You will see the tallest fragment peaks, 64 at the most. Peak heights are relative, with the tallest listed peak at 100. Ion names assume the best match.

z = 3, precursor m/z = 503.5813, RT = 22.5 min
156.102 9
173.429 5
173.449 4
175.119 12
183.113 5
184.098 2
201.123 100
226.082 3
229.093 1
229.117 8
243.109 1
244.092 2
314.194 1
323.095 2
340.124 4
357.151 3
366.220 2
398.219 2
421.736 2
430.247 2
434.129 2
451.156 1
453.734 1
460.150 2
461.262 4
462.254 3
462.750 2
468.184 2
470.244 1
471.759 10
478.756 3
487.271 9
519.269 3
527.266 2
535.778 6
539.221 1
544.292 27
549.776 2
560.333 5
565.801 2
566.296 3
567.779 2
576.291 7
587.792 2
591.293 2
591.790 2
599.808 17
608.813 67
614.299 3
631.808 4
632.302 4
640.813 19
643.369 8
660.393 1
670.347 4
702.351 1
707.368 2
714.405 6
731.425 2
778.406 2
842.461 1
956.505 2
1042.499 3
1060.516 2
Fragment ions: 175.119 -> y(1) +R; 398.219 -> y(6)(2+); 519.269 -> y(8)(2+) +NQ; 576.291 -> y(9)(2+) +N; 640.813 -> y(10)(2+) +E; 229.117 -> b(2) +DI; 314.194 -> y(2)-NH3; 461.262 -> y(3)-NH3; 560.333 -> y(4)-NH3; 660.393 -> y(5)-CH4SO; 707.368 -> y(5)-NH3; 778.406 -> y(6)-NH3; 366.220 -> y(6)-CH4SO(2+); 453.734 -> y(7)-NH3(2+); 487.271 -> y(8)-CH4SO(2+); 544.292 -> y(9)-CH4SO(2+); 567.779 -> y(9)-NH3(2+); 608.813 -> y(10)-CH4SO(2+); 631.808 -> y(10)-H2O(2+); 632.302 -> y(10)-NH3(2+); 201.123 -> a(2); 226.082 -> EN-H2O internal; 229.093 -> NN internal; 243.109 -> NQ internal; 244.092 -> EN internal; 357.151 -> NNQ internal
Hits: {"DIENNQAM(+15.99)VFRR": "99%"}
Modified residues: oxidation on M8; Chemical formula: C62H101N21O21S; Theoretical neutral mass: 1507.7202 Da; Error: +1.3 ppm; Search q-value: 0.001; From protein: Proline--tRNA ligase 2 (proS2, Q18CD7); Residues: 357-368; Observed mass: 1507.722 Da; Stretches of unproven order: D1-I2, N5-Q6, A7-R11

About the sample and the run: Origin (species): Clostridioides difficile 630. Sample details: strain: 630; material: cell lysate; extract: RNA-bait pull-down eluate (streptavidin beads). The digesting enzyme was trypsin. MS/MS on Orbitrap Fusion, fragmentation by HCD.